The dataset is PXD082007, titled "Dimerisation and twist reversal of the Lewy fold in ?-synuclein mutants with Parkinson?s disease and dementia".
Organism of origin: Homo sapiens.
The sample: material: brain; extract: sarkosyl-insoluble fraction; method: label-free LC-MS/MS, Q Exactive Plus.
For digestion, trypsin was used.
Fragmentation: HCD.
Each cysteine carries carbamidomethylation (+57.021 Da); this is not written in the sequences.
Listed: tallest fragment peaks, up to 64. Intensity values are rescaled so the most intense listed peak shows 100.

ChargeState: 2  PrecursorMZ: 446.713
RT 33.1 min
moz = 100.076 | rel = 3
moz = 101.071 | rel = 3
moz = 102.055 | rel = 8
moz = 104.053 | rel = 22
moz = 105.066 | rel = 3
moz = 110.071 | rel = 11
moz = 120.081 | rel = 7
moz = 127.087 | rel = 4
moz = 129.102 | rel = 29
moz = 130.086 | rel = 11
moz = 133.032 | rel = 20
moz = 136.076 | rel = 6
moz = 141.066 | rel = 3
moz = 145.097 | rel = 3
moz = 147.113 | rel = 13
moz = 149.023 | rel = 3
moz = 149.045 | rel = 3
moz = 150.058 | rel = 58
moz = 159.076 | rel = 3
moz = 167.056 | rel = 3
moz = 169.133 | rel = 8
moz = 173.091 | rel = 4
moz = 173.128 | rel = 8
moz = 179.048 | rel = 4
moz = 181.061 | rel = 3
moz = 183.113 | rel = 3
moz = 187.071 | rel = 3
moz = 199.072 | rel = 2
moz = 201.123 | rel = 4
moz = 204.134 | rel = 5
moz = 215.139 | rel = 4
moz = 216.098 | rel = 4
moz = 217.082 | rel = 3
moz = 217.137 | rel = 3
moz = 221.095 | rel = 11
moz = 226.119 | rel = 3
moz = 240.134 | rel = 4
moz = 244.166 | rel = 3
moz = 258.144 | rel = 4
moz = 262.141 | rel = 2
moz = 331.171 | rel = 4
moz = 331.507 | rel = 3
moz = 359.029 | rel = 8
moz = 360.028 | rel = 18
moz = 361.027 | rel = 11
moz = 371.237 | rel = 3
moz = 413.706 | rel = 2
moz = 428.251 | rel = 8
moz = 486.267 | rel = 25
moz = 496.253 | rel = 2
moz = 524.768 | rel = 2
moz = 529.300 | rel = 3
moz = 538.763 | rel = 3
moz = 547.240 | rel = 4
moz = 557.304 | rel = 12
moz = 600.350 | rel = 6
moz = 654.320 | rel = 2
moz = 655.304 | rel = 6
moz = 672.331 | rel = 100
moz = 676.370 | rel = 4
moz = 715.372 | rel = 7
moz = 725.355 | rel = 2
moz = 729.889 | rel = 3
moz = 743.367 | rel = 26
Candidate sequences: {"RLTDADAM": 0.98}
Bond coverage: 5 of 7; Protein match: ATP synthase F(1) complex subunit alpha, mitochondrial (ATP5F1A, P25705); Protein positions: 262-269; Measured neutral mass: 891.411 Da; Cleavage: one end was not made by the enzyme; Residues the ladder does not order: R1-T3
Peak labels:
150.058,y1
221.095,y2
371.237,b3
486.267,b4
557.304,b5
672.331,b6
743.367,b7
654.320,b6-H2O
655.304,b6-NH3
725.355,b7-H2O
715.372,a7
159.076,DA-CO internal
187.071,DA internal
199.072,TD-H2O internal
215.139,LT internal
217.082,TD internal
104.053,M immonium